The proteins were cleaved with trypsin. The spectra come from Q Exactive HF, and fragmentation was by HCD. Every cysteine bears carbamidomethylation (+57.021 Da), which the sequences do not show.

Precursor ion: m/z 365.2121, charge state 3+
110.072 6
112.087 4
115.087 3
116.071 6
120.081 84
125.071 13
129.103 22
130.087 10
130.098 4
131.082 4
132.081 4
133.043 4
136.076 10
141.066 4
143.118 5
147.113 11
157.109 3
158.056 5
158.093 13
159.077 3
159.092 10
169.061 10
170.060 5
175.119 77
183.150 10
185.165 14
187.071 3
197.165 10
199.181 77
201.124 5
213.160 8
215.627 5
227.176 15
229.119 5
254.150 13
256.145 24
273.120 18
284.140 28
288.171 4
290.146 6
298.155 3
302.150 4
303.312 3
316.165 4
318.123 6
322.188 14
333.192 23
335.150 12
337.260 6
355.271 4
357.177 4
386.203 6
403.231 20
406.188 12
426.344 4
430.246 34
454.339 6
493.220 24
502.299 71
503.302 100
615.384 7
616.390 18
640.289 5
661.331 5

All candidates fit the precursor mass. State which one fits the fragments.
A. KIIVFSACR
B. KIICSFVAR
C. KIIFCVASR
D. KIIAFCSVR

The answer is KIIVFSACR, option A.

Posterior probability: 99%
Peak assignments: 112.087 (R-NH3 immonium); 120.081 (F immonium); 133.043 (C(cam) immonium); 157.109 (y1-H2O); 158.093 (y1-NH3); 175.119 (y1); 318.123 (y2-NH3); 335.150 (y2); 337.260 (b3-H2O); 355.271 (b3); 406.188 (y3); 426.344 (a4); 454.339 (b4); 493.220 (y4); 640.289 (y5)